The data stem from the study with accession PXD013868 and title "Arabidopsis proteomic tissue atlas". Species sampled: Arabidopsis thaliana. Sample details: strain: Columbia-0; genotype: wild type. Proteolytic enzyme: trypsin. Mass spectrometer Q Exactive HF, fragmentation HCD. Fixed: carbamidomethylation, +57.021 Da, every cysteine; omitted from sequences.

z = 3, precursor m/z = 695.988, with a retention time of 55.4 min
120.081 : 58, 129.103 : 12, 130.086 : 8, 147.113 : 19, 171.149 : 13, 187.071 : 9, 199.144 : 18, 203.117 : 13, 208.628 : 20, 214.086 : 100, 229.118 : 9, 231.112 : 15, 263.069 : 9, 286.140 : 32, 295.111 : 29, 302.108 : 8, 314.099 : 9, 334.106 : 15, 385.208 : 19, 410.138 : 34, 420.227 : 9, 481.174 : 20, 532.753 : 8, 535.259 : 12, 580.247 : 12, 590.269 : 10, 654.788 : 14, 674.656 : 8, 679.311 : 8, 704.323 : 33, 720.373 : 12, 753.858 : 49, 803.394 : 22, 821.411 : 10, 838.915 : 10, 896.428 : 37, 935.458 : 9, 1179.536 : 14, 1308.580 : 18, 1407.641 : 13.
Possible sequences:
#1 FM[+15.9949]DAVVVEDENTGKDCIK, 99%
Modified residues: oxidation on M2 | Explained intensity: 81% | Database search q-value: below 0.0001 | Residues the ladder does not order: F1-M2, G13-K14, C16-I17
Peaks accounted for: 147.113 (y1), 420.227 (y3), 535.259 (y4), 720.373 (y6), 821.411 (y7), 935.458 (y8), 532.753 (y9(2+)), 1179.536 (y10), 590.269 (y10(2+)), 1308.580 (y11), 654.788 (y11(2+)), 1407.641 (y12), 704.323 (y12(2+)), 753.858 (y13(2+)), 803.394 (y14(2+)), 838.915 (y15(2+)), 896.428 (y16(2+)), 295.111 (b2), 410.138 (b3), 481.174 (b4), 580.247 (b5), 679.311 (b6), 129.103 (y1-H2O), 130.086 (y1-NH3), 231.112 (b2-CH4SO), 674.656 (p-CH4SO(3+)), 171.149 (internal VV-CO), 187.071 (internal DA), 199.144 (internal VV), 229.118 (internal VE), 263.069 (internal M[+15.9949]D), 286.140 (internal DAV), 334.106 (internal M[+15.9949]DA), 385.208 (internal DAVV), 120.081 (Imm-F)